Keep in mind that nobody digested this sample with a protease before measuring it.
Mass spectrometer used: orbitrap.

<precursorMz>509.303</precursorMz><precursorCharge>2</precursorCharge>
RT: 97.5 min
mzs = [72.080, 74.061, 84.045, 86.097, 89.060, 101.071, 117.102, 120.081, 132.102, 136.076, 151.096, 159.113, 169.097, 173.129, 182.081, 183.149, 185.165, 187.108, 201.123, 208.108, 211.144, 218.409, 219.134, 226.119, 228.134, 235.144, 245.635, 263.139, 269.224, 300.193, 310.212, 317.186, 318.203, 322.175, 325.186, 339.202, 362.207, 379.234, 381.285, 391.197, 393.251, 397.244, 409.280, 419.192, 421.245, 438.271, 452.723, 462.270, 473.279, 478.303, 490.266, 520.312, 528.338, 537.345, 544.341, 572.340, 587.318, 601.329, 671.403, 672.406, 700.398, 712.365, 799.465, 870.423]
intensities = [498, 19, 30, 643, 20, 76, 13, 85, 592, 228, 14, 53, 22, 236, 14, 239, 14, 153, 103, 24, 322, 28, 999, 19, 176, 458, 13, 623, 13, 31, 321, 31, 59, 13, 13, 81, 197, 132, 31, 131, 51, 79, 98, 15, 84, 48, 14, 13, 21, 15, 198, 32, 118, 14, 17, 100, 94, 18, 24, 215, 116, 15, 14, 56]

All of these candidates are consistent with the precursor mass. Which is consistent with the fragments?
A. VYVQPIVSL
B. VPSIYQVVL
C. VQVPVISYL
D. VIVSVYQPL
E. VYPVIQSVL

A
b and y ions matched: 10 for A, 2 for B, 2 for C, 1 for D and 5 for E.

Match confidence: near certain
Fragment annotation: {"imm(V)": 72.080, "imm(Q-NH3)": 84.045, "imm(L/I)": 86.097, "imm(Q)": 101.071, "y1": 132.102, "imm(Y)": 136.076, "int(VS-CO)": 159.113, "int(VS-H2O)": 169.097, "int(PI-CO)": 183.149, "int(VS)": 187.108, "y2-H2O": 201.123, "int(PI)": 211.144, "y2": 219.134, "int(QP)": 226.119, "int(VQ)": 228.134, "a2": 235.144, "b2": 263.139, "y3-H2O": 300.193, "int(PIV)": 310.212, "y3": 318.203, "int(VQP)": 325.186, "int(QPI)": 339.202, "b3": 362.207, "int(YVQ)": 391.197, "int(PIVS)": 397.244, "int(VQPI)": 438.271, "a4": 462.270, "b4": 490.266, "y5": 528.338, "b5": 587.318, "a6": 672.406, "b6": 700.398, "b7": 799.465}